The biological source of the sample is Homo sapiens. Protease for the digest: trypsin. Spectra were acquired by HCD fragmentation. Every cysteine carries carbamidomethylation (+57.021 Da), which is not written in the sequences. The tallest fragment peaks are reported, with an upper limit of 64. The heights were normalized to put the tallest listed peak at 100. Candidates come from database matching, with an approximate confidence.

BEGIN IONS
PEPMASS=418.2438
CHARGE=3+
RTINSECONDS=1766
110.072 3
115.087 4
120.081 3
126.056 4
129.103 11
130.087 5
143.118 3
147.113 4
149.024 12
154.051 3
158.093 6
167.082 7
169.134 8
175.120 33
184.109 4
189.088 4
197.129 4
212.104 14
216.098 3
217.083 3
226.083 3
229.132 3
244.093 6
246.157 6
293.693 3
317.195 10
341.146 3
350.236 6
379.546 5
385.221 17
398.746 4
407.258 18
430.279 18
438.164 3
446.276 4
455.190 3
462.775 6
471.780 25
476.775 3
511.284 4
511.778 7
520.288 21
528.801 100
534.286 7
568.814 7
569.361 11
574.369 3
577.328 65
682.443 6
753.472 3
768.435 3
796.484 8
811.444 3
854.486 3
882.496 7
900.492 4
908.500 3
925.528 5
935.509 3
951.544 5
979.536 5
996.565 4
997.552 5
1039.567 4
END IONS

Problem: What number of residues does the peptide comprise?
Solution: Peptide length = 11 residues.

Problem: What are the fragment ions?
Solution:
- 175.120: y1
- 246.157: y2
- 317.195: y3
- 430.279: y4
- 293.693: y5++
- 350.236: y6++
- 407.258: y7++
- 471.780: y8++
- 528.801: y9++
- 577.328: y10++
- 385.221: y10+++
- 197.129: b2
- 158.093: y1-NH3
- 229.132: y2-NH3
- 682.443: y6-NH3
- 796.484: y7-NH3
- 398.746: y7-NH3++
- 925.528: y8-NH3
- 462.775: y8-H2O++
- 1039.567: y9-NH3
- 520.288: y9-NH3++
- 568.814: y10-NH3++
- 169.134: a2
- 184.109: internal-PN-CO
- 212.104: internal-PN
- 216.098: internal-NE-CO
- 226.083: internal-NE-H2O
- 244.093: internal-NE
- 341.146: internal-PNE
- 455.190: internal-PNEN

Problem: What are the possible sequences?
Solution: VPNENIRLAAR 99%